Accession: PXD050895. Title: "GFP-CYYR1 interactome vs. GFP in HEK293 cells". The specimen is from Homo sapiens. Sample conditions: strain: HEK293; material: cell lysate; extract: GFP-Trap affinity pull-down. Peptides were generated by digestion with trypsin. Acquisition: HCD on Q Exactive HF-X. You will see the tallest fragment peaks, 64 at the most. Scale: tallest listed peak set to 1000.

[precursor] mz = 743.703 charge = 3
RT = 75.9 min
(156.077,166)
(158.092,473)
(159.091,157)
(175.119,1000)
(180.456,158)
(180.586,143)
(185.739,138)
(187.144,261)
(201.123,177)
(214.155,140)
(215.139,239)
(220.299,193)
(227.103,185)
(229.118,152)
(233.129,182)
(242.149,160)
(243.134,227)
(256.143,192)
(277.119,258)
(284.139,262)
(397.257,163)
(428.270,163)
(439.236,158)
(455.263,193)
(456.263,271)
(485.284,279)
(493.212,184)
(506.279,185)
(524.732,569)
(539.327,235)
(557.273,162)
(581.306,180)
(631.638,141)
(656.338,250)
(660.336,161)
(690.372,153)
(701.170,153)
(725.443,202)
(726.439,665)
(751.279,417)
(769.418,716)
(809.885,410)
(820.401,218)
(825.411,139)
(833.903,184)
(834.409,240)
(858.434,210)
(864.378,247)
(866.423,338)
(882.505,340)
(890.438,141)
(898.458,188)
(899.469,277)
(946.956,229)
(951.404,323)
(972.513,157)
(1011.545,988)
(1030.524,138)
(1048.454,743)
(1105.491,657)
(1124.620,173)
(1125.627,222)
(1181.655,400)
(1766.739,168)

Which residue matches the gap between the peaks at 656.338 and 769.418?
Peak-to-peak difference 113.080; matches leucine or isoleucine (L/I), residue mass 113.084.

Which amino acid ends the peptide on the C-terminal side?
It is lysine (K).

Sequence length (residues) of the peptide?
20 amino acid residues.

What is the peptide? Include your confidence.
1. LGRDDVLLELGPSIEEDCQK (confidence 90%)

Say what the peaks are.
493.21	y4
506.28	b9^2
524.73	y9^2
557.27	b5
656.34	b6
751.28	y6
769.42	b7
864.38	y7
882.51	b8
951.40	y8
1011.55	b9
1048.45	y9
1105.49	y10
1124.62	b10
1125.63	b10 iso1
1181.66	b11

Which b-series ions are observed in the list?
b5, b6, b7, b8, b9, b10 and b11.

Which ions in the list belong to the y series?
y4, y6, y7, y8, y9 and y10.

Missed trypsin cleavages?
Missed cleavage count: 1; located after R3.

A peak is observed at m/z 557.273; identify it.
m/z 557.273 is assigned as b5, that is, the first 5 residues (LGRDD), charge 1+.